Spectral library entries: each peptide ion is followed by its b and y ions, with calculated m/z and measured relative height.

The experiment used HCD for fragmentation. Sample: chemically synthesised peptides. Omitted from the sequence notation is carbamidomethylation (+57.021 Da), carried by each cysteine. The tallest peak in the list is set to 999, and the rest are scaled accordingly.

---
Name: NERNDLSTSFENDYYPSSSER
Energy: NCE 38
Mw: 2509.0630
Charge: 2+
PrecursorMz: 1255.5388
peak_mz: [175.119, 244.093, 304.162, 391.194, 400.194, 478.226, 514.237, 565.258, 629.264, 662.310, 742.348, 825.374, 829.380, 988.437, 1103.464, 1133.996, 1164.528, 1217.507, 1293.571, 1346.550, 1407.614, 1493.618, 1522.641, 1580.650, 1681.698, 1685.704, 1768.730, 1881.814]
RelativeIntensity: [539, 178, 63, 88, 217, 118, 95, 41, 883, 573, 113, 217, 52, 999, 44, 79, 39, 163, 72, 60, 55, 63, 404, 69, 57, 71, 52, 83]
assignment: ["y(1)", "b(2)", "y(2)", "y(3)", "b(3)", "y(4)", "b(4)", "y(5)", "b(5)", "y(6)", "b(6)", "y(7)", "b(7)", "y(8)", "y(9)", "y(19) 2+", "b(10)", "y(10)", "b(11)", "y(11)", "b(12)", "y(12)", "b(13)", "y(13)", "y(14)", "b(14)", "y(15)", "y(16)"]

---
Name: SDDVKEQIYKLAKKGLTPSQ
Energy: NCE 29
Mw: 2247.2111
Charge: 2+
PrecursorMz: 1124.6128
peak_mz: [147.076, 203.066, 234.108, 318.093, 331.161, 417.162, 432.209, 545.257, 602.314, 674.299, 730.409, 802.358, 823.959, 852.470, 852.488, 858.504, 909.012, 915.442, 929.541, 959.536, 966.070, 1008.062, 1023.583, 1042.625, 1051.578, 1078.505, 1170.720, 1206.600, 1319.684, 1333.784, 1390.721, 1446.868, 1518.816, 1574.927, 1646.911, 1703.933, 1703.969, 1817.017, 1918.064]
RelativeIntensity: [145, 17, 170, 409, 999, 195, 304, 48, 83, 278, 330, 195, 28, 61, 61, 250, 162, 204, 238, 703, 258, 44, 179, 263, 151, 113, 207, 105, 156, 274, 190, 118, 108, 115, 130, 121, 121, 107, 148]
assignment: ["y(1)", "b(2)", "y(2)", "b(3)", "y(3)", "b(4)", "y(4)", "b(5)", "y(6)", "b(6)", "y(7)", "b(7)", "b(14) 2+", "b(15) 2+", "y(15) 2+", "y(8)", "b(16) 2+", "b(8)", "y(9)", "b(17) 2+", "y(17) 2+", "b(18) 2+", "y(18) 2+", "y(10)", "b(19) 2+", "b(9)", "y(11)", "b(10)", "b(11)", "y(12)", "b(12)", "y(13)", "b(13)", "y(14)", "b(14)", "b(15)", "y(15)", "b(16)", "b(17)"]

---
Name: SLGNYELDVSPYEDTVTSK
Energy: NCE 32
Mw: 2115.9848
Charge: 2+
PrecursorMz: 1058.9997
peak_mz: [147.113, 201.123, 234.145, 258.145, 335.193, 372.188, 434.261, 520.251, 535.251, 535.309, 650.336, 664.294, 777.378, 779.378, 873.409, 892.405, 942.441, 991.473, 1039.494, 1078.505, 1126.526, 1225.595, 1340.622, 1453.706, 1582.748, 1745.812]
RelativeIntensity: [40, 172, 94, 49, 255, 149, 95, 21, 134, 138, 161, 113, 46, 95, 15, 88, 56, 51, 761, 28, 999, 271, 390, 274, 130, 21]
assignment: ["y(1)", "b(2)", "y(2)", "b(3)", "y(3)", "b(4)", "y(4)", "y(9) 2+", "b(5)", "y(5)", "y(6)", "b(6)", "b(7)", "y(7)", "y(15) 2+", "b(8)", "y(8)", "b(9)", "y(9)", "b(10)", "y(10)", "y(11)", "y(12)", "y(13)", "y(14)", "y(15)"]

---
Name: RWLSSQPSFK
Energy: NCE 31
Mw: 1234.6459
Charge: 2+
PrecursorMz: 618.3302
peak_mz: [147.113, 294.181, 343.188, 379.701, 381.213, 428.227, 456.272, 471.743, 478.266, 543.304, 545.277, 630.336, 693.357, 758.394, 780.389, 855.447, 893.473, 942.479, 1079.552, 1089.548]
RelativeIntensity: [290, 327, 12, 41, 49, 14, 79, 40, 504, 87, 11, 145, 12, 999, 47, 11, 38, 397, 56, 242]
assignment: ["y(1)", "y(2)", "b(2)", "b(6) 2+", "y(3)", "b(7) 2+", "b(3)", "b(8) 2+", "y(4)", "b(4)", "b(9) 2+", "b(5)", "y(6)", "b(6)", "y(7)", "b(7)", "y(8)", "b(8)", "y(9)", "b(9)"]

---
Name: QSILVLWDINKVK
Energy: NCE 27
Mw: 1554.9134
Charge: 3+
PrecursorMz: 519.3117
peak_mz: [147.113, 216.098, 246.181, 301.205, 329.182, 358.719, 374.276, 442.266, 451.758, 488.319, 508.300, 541.334, 557.835, 601.403, 614.377, 654.419, 670.919, 705.411, 714.435, 716.430, 902.509, 955.525, 1015.594, 1114.662]
RelativeIntensity: [106, 50, 31, 42, 34, 63, 26, 51, 405, 155, 999, 84, 773, 176, 770, 42, 226, 19, 171, 536, 440, 6, 153, 29]
assignment: ["y(1)", "b(2)", "y(2)", "y(5) 2+", "b(3)", "y(6) 2+", "y(3)", "b(4)", "y(7) 2+", "y(4)", "y(8) 2+", "b(5)", "y(9) 2+", "y(5)", "y(10) 2+", "b(6)", "y(11) 2+", "b(12) 2+", "y(12) 2+", "y(6)", "y(7)", "b(8)", "y(8)", "y(9)"]

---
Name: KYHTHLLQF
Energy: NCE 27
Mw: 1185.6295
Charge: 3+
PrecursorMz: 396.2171
peak_mz: [166.086, 334.169, 390.711, 429.224, 447.253, 511.283, 667.331, 780.415, 893.499]
RelativeIntensity: [999, 121, 560, 28, 410, 146, 97, 122, 55]
assignment: ["y(1)", "b(5) 2+", "b(6) 2+", "b(3)", "b(7) 2+", "b(8) 2+", "b(5)", "b(6)", "b(7)"]

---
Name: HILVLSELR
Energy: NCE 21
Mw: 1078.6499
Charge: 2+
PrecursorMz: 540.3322
peak_mz: [175.119, 251.150, 288.203, 364.234, 463.303, 471.803, 504.278, 576.387, 617.362, 716.430, 792.461, 829.514, 905.545, 942.598]
RelativeIntensity: [8, 700, 140, 91, 85, 12, 72, 51, 113, 149, 87, 999, 12, 159]
assignment: ["y(1)", "b(2)", "y(2)", "b(3)", "b(4)", "y(8) 2+", "y(4)", "b(5)", "y(5)", "y(6)", "b(7)", "y(7)", "b(8)", "y(8)"]

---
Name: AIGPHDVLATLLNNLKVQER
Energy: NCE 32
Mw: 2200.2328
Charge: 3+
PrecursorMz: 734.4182
peak_mz: [175.119, 185.128, 242.150, 304.162, 330.195, 386.737, 432.220, 443.759, 476.262, 488.267, 500.780, 531.289, 544.809, 557.322, 591.289, 601.351, 613.864, 658.372, 659.383, 664.388, 690.357, 699.907, 715.394, 756.449, 771.936, 803.441, 805.983, 863.497, 874.478, 885.517, 886.510, 932.026, 975.526, 1000.553, 1009.063, 1014.068, 1088.610, 1113.637, 1201.694]
RelativeIntensity: [344, 155, 484, 60, 139, 112, 353, 181, 121, 252, 401, 875, 207, 270, 125, 109, 107, 36, 965, 109, 320, 283, 224, 373, 124, 229, 175, 363, 390, 39, 563, 151, 640, 999, 240, 42, 323, 320, 140]
assignment: ["y(1)", "b(2)", "b(3)", "y(2)", "y(5) 2+", "y(6) 2+", "y(3)", "y(7) 2+", "b(5)", "b(10) 2+", "y(8) 2+", "y(4)", "b(11) 2+", "y(9) 2+", "b(6)", "b(12) 2+", "y(10) 2+", "b(13) 2+", "y(5)", "y(11) 2+", "b(7)", "y(12) 2+", "b(14) 2+", "y(13) 2+", "b(15) 2+", "b(8)", "y(14) 2+", "y(15) 2+", "b(9)", "b(17) 2+", "y(7)", "y(16) 2+", "b(10)", "y(8)", "y(18) 2+", "b(19) 2+", "b(11)", "y(9)", "b(12)"]

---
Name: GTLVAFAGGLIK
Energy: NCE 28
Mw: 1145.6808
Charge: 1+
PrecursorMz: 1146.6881
peak_mz: [147.113, 260.197, 272.160, 371.229, 373.281, 430.302, 442.266, 487.324, 558.361, 589.334, 660.372, 705.429, 717.393, 774.414, 776.466, 875.535, 887.499, 988.619, 1000.583]
RelativeIntensity: [60, 94, 120, 113, 91, 422, 311, 999, 744, 186, 235, 697, 128, 601, 691, 218, 754, 144, 283]
assignment: ["y(1)", "y(2)", "b(3)", "b(4)", "y(3)", "y(4)", "b(5)", "y(5)", "y(6)", "b(6)", "b(7)", "y(7)", "b(8)", "b(9)", "y(8)", "y(9)", "b(10)", "y(10)", "b(11)"]